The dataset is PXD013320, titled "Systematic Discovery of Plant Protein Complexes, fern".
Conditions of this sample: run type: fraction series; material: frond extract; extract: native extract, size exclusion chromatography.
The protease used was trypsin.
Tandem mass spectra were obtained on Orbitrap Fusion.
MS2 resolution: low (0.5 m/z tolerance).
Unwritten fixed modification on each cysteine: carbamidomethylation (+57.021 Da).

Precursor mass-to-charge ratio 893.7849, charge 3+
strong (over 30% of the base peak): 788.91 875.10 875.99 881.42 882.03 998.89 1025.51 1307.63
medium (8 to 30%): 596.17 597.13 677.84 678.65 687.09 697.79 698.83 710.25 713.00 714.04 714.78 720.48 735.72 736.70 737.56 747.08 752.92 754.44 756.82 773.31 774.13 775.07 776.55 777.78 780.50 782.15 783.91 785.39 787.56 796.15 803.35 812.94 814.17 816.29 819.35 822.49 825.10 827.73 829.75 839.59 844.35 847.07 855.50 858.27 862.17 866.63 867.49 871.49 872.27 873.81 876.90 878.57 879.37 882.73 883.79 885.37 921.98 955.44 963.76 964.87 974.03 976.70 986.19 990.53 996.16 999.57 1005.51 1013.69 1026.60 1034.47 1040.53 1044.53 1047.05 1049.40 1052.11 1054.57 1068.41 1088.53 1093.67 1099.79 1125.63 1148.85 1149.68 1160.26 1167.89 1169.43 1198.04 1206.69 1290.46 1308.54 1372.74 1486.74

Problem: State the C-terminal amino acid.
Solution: Lysine, K.

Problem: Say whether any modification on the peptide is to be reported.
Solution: No, none.

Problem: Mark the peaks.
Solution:
710.25,y6
1025.51,y9
1372.74,y12
687.09,y12++
963.76,y17++
998.89,y18++
1206.69,y21++
875.10,y23+++
754.44,b7
855.50,b8
1307.63,b12
878.57,b16++
1099.79,b20++
1026.60,y9 iso1
1308.54,b12 iso1

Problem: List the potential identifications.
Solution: GPLDNWATHLSDPLHTTIIDTFSK (near certain)